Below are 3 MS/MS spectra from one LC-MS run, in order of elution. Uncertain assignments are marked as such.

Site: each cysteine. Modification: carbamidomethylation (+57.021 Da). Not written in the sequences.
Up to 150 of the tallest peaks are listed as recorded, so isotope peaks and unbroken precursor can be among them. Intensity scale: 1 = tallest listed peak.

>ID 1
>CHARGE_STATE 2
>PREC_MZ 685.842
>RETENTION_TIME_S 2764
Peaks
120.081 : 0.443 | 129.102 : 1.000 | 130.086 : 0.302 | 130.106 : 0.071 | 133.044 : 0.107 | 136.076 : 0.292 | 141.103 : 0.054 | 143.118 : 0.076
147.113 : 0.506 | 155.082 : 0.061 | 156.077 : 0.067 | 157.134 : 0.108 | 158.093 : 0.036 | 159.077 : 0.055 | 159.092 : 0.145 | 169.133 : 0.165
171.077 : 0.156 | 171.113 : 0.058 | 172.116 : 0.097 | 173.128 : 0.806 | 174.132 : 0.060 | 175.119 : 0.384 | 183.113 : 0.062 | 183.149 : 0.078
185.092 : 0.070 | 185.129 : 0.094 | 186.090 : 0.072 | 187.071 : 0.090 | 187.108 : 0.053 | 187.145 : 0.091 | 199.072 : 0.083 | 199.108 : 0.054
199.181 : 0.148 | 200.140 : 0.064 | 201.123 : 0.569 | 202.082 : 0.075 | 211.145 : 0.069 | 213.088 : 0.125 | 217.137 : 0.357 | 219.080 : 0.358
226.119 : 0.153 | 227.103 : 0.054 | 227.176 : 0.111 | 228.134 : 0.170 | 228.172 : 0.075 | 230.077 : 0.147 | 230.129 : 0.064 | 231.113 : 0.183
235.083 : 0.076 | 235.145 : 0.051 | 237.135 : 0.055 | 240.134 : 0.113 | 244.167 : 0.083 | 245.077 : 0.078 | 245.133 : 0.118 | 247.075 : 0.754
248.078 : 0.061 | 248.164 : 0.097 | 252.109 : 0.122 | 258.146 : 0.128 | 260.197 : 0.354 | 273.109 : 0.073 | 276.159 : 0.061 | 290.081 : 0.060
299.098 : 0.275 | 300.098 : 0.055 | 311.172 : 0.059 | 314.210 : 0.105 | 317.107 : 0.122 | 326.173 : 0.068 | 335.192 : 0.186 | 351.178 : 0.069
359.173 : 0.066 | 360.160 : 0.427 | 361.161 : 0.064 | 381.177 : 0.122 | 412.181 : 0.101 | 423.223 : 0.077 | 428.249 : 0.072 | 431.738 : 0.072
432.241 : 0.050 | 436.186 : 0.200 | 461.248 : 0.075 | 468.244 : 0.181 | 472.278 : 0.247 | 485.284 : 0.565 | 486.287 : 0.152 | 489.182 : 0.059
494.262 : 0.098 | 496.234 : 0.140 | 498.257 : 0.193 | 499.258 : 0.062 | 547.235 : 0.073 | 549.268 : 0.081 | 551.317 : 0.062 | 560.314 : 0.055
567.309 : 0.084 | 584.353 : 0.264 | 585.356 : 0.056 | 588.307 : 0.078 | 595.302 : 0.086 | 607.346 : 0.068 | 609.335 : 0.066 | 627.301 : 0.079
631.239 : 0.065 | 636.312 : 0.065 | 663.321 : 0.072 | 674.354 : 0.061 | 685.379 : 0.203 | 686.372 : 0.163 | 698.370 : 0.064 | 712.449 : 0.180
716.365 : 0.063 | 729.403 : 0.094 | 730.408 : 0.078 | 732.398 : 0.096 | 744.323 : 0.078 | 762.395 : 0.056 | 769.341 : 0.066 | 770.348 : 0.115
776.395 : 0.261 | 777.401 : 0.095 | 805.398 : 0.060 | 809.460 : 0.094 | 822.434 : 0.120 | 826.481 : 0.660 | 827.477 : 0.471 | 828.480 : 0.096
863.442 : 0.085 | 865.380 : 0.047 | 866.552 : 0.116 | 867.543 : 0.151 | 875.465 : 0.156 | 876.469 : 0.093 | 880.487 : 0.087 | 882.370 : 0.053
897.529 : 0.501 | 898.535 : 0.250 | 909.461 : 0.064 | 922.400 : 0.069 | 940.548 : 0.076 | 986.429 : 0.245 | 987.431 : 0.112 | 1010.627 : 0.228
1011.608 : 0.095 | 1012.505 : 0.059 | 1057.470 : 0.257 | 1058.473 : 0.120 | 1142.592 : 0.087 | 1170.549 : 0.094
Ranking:
1. SLIASEE(+14.02)EYSTK - medium
2. SLIASE(+14.02)EEYSTK - very low
3. SLIASEEE(+14.02)YSTK - very low
Source protein: Isoform 2 of Tropomyosin beta chain (Tpm2, P58774-2)
Ions assigned under the best match: y1 at 147.113, y2 at 248.164, y3 at 335.192, y4 at 498.257, y5 at 627.301, y6 at 770.348, y8 at 986.429, y9 at 1057.470, y10 at 1170.549, b2 at 201.123, b3 at 314.210, b5 at 472.278, y1-H2O at 129.102, y1-NH3 at 130.086, y7-NH3 at 882.370, b2-H2O at 183.113, a2 at 173.128, internal-SEE(+14.02)E at 489.182, Imm-Y at 136.076, y1-H2O 13C at 130.106, a2 13C at 174.132, y4 13C at 499.258, y8 13C at 987.431, y9 13C at 1058.473

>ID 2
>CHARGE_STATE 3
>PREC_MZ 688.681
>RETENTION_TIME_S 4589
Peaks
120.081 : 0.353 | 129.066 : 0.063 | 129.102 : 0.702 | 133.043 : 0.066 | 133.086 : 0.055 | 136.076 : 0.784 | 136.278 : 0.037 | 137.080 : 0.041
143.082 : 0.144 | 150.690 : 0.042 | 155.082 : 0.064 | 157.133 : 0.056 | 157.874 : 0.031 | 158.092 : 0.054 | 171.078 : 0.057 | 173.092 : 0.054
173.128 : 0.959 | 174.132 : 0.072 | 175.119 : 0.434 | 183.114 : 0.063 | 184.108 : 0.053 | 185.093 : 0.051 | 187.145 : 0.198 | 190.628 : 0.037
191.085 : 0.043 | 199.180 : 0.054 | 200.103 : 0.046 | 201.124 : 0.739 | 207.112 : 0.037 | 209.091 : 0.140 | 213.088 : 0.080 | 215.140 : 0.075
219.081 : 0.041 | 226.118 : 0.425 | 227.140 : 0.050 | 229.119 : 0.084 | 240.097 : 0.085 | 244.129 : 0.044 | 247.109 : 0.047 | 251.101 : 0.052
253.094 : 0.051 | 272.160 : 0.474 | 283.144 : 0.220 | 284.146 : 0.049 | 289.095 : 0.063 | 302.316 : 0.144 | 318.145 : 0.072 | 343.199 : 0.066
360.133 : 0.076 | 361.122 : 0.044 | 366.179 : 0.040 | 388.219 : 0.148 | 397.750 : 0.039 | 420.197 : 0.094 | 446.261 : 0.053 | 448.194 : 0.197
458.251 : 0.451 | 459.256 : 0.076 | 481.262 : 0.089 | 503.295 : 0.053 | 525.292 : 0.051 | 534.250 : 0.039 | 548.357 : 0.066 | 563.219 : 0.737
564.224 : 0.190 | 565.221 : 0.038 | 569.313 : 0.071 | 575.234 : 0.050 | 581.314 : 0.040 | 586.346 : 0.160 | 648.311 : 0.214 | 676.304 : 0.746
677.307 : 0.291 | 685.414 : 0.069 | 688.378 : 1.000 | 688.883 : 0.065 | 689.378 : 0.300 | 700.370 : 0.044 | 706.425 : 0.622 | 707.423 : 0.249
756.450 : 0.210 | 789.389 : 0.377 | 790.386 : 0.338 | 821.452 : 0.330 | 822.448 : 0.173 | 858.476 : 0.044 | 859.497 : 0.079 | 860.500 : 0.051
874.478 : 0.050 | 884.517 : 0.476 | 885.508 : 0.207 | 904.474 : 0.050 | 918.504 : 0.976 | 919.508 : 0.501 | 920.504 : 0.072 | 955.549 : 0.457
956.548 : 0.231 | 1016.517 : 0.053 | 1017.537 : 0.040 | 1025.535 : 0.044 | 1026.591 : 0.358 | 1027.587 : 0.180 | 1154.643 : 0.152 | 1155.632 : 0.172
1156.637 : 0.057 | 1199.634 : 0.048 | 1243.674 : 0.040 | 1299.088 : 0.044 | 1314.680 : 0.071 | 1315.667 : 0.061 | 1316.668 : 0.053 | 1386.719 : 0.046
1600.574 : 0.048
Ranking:
1. SLAAYTAACQ(+0.98)AAGAAVKPWR - medium
2. SLAAYTAACQAAGAAVKPWR at M+1 - very low
Ions assigned under the best match: y1 at 175.119, y3 at 458.251, y4 at 586.346, y5 at 685.414, y6 at 756.450, y8 at 884.517, y9 at 955.549, y10 at 1026.591, y11 at 1155.632, y12 at 1315.667, y13 at 1386.719, b2 at 201.124, b3 at 272.160, b4 at 343.199, y1-NH3 at 158.092, y4-NH3 at 569.313, b2-H2O at 183.114, a2 at 173.128, internal-AAG at 200.103, internal-TAA-H2O at 226.118, internal-TAA at 244.129, Imm-C(cam) at 133.043, Imm-Y at 136.076, Imm-Y 13C at 137.080, a2 13C at 174.132, y3 13C at 459.256, y9 13C at 956.548, y10 13C at 1027.587, y11 13C at 1156.637, y12 13C at 1316.668

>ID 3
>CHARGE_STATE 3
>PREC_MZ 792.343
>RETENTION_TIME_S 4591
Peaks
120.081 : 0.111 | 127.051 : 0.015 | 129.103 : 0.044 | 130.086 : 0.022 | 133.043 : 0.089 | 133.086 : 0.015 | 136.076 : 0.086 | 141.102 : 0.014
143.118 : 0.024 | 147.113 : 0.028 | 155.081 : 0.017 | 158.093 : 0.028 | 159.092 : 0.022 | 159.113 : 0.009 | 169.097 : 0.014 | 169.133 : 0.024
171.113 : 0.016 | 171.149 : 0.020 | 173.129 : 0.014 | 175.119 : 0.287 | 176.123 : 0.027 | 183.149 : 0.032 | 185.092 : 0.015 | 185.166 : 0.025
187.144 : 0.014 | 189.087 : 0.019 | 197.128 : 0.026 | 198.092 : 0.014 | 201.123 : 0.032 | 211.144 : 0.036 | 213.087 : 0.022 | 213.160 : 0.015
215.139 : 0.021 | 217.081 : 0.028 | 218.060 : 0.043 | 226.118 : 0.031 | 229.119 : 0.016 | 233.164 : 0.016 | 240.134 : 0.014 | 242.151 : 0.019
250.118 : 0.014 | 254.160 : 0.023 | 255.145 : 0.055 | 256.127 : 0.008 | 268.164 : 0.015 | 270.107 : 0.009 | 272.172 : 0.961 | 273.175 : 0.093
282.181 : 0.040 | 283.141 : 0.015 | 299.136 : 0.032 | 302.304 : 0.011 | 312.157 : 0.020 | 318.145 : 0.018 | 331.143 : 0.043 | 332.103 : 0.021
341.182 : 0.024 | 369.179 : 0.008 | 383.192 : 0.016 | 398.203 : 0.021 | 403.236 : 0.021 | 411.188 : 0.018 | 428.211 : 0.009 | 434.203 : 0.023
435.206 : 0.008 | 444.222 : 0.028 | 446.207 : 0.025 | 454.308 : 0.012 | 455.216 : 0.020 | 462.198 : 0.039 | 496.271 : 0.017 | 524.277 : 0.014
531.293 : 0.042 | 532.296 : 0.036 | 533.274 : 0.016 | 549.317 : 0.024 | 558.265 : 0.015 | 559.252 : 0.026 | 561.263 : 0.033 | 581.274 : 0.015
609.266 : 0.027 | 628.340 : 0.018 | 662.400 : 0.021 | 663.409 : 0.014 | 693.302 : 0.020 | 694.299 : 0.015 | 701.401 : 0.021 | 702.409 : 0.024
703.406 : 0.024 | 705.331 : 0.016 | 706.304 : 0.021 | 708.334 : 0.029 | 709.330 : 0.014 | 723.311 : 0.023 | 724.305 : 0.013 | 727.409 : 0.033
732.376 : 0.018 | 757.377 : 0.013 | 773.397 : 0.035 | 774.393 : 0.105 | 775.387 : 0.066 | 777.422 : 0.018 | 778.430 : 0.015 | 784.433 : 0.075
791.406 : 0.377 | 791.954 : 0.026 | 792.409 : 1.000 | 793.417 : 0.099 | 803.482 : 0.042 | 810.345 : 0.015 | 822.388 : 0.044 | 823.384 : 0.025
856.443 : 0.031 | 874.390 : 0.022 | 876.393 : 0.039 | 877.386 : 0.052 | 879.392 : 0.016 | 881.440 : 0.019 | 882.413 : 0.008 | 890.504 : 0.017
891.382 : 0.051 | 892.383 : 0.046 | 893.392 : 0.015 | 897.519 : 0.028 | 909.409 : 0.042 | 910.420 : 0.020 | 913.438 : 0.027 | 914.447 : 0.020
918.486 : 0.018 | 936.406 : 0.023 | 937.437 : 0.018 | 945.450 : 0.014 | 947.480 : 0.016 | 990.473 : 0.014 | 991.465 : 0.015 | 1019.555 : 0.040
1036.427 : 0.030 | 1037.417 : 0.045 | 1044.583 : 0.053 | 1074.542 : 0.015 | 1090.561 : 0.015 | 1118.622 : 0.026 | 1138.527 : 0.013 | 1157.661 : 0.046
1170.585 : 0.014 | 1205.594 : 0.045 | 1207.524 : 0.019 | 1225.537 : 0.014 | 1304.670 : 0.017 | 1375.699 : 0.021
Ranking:
1. VPSNYFNSVCGLCGN(+0.98)FNGDPR - low
2. VPSNYFNSVCGLCGNFN(+0.98)GDPR - very low
Source protein: Mucin-2 (Fcgbpl1, E9PVG8)
Ions assigned under the best match: y1 at 175.119, y2 at 272.172, y4 at 444.222, y5 at 558.265, y6 at 705.331, y8 at 877.386, y9 at 1037.417, y11 at 1207.524, b2 at 197.128, b4 at 398.203, b5 at 561.263, b6 at 708.334, b7 at 822.388, b8 at 909.409, b11 at 1225.537, y1-NH3 at 158.093, y2-H2O at 254.160, y2-NH3 at 255.145, b9-H2O at 990.473, b9-NH3 at 991.465, a2 at 169.133, a5 at 533.274, internal-GL-CO at 143.118, internal-GL at 171.113, internal-PS at 185.092, internal-DP at 213.087, internal-CG at 218.060, internal-GDP at 270.107, internal-PSN at 299.136, internal-CGL at 331.143, internal-PSNY at 462.198, internal-PSNYF at 609.266, internal-PSNYFN at 723.311, Imm-F at 120.081, Imm-C(cam) at 133.043, Imm-Y at 136.076, y1 13C at 176.123, y2 13C at 273.175, b8 13C at 910.420

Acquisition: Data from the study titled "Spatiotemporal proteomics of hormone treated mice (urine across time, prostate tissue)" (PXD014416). Species of origin: Mus musculus. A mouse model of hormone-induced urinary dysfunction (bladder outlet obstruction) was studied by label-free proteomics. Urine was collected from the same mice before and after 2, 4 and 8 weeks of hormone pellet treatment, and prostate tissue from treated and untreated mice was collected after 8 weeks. The sample: material: prostate; treatment: untreated; time: 8 weeks. Protein cleavage by trypsin. Fragmentation: HCD; instrument: Q Exactive.